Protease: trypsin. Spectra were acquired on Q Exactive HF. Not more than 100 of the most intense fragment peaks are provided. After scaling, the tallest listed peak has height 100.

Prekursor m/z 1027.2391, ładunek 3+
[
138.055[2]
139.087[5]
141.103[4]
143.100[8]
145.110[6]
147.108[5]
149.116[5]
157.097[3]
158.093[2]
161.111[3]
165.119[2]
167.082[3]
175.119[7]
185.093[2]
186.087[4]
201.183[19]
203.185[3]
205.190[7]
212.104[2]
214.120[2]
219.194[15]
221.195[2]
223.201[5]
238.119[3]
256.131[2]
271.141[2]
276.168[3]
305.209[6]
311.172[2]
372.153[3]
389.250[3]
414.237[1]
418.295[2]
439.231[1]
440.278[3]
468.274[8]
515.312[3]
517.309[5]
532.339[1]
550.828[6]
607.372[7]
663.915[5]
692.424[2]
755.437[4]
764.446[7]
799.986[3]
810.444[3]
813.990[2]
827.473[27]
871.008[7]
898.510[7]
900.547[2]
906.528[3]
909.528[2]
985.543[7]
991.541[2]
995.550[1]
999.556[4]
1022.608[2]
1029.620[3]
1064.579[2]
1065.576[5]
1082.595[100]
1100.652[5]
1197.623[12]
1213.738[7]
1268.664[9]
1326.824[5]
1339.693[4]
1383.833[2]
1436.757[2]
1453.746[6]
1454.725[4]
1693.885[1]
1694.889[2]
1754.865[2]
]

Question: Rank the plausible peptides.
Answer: {"[iTRAQ8plex]-YK[iTRAQ8plex]EALLGSGVNAADPSAPNVQLTR": 0.99}

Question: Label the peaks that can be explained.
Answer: 157.097 = int. GV, 158.093 = y1-17, 167.082 = int. PS-18, 175.119 = y1, 185.093 = int. PS, 186.087 = int. NA, 212.104 = int. PN, 214.120 = int. VN, 238.119 = int. PSA-18, 256.131 = int. PSA, 271.141 = int. GVN, 276.168 = y2, 311.172 = int. PNV, 372.153 = int. NAAD, 389.250 = y3, 414.237 = y7^2, 439.231 = int. PNVQ, 440.278 = a1, 468.274 = b1, 515.312 = b3^2, 517.309 = y4, 550.828 = b4^2, 607.372 = b5^2, 663.915 = b6^2, 692.424 = b7^2, 764.446 = b9^2, 810.444 = y7-17, 813.990 = b10^2, 827.473 = y7, 871.008 = b11^2, 898.510 = y8, 906.528 = b12^2, 985.543 = y9, 999.556 = b14^2, 1029.620 = b3, 1064.579 = y10-18, 1065.576 = y10-17, 1082.595 = y10, 1100.652 = b4, 1197.623 = y11, 1213.738 = b5, 1268.664 = y12, 1326.824 = b6, 1339.693 = y13, 1383.833 = b7, 1453.746 = y14

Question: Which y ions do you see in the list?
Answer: y1, y2, y3, y4, y7, y8, y9, y10, y11, y12, y13 and y14.

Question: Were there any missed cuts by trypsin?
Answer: Yes, 1; the enzyme did not cut after K2.